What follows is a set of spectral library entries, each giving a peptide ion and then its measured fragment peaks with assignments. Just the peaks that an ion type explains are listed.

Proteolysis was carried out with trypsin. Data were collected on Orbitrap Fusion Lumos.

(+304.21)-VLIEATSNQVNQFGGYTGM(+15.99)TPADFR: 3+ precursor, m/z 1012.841
1371.631 -> I=9 y13-CH4SO+
1289.566 -> I=23 y12+ 13C
1288.565 -> I=22 y12+
1261.711 -> I=15 b9+ 13C
1260.708 -> I=13 b9+
1225.566 -> I=28 y12-CH4SO+ 13C
1224.560 -> I=23 y12-CH4SO+
1133.655 -> I=11 b8+ 13C
1132.654 -> I=11 b8+
1018.613 -> I=12 b7+
1000.604 -> I=13 b7-H2O+
947.453 -> I=13 y9-CH4SO+
931.578 -> I=34 b6+
913.570 -> I=11 b6-H2O+
910.407 -> I=15 y8+
830.531 -> I=49 b5+
759.493 -> I=68 b4+
706.350 -> I=22 y6+
630.451 -> I=63 b3+
605.304 -> I=49 y5+
517.367 -> I=45 b2+
404.284 -> I=35 b1+
322.187 -> I=100 y2+
243.109 -> I=20 internal-NQ
Confidence: 99%